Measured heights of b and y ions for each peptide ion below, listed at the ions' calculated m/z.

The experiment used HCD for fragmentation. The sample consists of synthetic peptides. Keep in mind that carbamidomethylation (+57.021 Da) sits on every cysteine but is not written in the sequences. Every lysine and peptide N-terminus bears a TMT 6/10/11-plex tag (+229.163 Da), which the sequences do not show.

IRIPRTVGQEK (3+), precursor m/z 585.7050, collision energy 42
<pre>
250.181/0.19 b(2)²⁺
343.254/0.26 b(1)
376.276/1.00 y(1)
433.300/0.14 b(5)²⁺
499.355/0.24 b(2)
505.318/0.43 y(2)
561.869/0.12 b(8)²⁺
612.439/0.05 b(3)
625.898/0.06 b(9)²⁺
628.880/0.20 y(9)²⁺
633.377/0.20 y(3)
690.398/0.98 y(4)
709.492/0.04 b(4)
789.467/0.25 y(5)
890.514/0.22 y(6)
</pre>

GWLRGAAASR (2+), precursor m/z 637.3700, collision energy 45
<pre>
175.119/1.00 y(1)
262.151/0.06 y(2)
287.192/0.21 b(1)
404.225/0.03 y(4)
471.280/0.05 b(7)²⁺
473.271/0.24 b(2)
475.262/0.03 y(5)
532.284/0.17 y(6)
550.314/0.05 b(9)²⁺
586.355/0.17 b(3)
688.385/0.03 y(7)
941.552/0.05 b(7)
1012.589/0.05 b(8)
</pre>

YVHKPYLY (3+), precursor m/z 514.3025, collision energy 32
<pre>
182.081/0.04 y(1)
295.165/0.04 y(2)
315.184/0.09 b(3)²⁺
393.234/0.06 b(1)
492.302/0.17 b(2)
493.813/1.00 b(4)²⁺
542.339/0.02 b(5)²⁺
555.281/0.06 y(4)
623.871/0.13 b(6)²⁺
629.361/0.06 b(3)
680.413/0.04 b(7)²⁺
912.539/0.03 y(5)
</pre>

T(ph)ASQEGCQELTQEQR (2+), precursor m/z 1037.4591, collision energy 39
<pre>
175.119/0.57 y(1)
303.178/1.00 y(2)
411.184/0.31 b(1)
432.220/0.17 y(3)
482.221/0.12 b(2)
560.279/0.23 y(4)
661.326/0.43 y(5)
774.410/0.45 y(6)
903.453/0.20 y(7)
1031.512/0.12 y(8)
1191.542/0.16 y(9)
1248.564/0.59 y(10)
1377.606/0.24 y(11)
1592.697/0.21 y(13)
1663.734/0.25 y(14)
</pre>

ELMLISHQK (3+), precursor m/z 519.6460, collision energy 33
<pre>
321.200/0.67 y(3)²⁺
359.213/0.05 b(1)
364.716/0.46 y(4)²⁺
376.276/0.60 y(1)
421.258/0.07 y(5)²⁺
472.297/0.14 b(2)
477.800/0.02 y(6)²⁺
504.334/1.00 y(2)
527.302/0.11 b(7)²⁺
591.331/0.16 b(8)²⁺
603.337/0.50 b(3)
641.393/0.32 y(3)
716.421/0.80 b(4)
728.425/0.35 y(4)
829.505/0.34 b(5)
841.509/0.02 y(5)
916.538/0.35 b(6)
</pre>

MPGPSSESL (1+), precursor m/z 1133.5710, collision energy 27
<pre>
361.211/0.23 b(1)
458.263/0.02 b(2)
515.285/0.05 b(3)
619.293/0.05 y(6)
676.315/0.01 y(7)
699.370/0.03 b(5)
773.368/1.00 y(8)
786.402/0.03 b(6)
915.444/0.09 b(7)
1002.476/0.05 b(8)
</pre>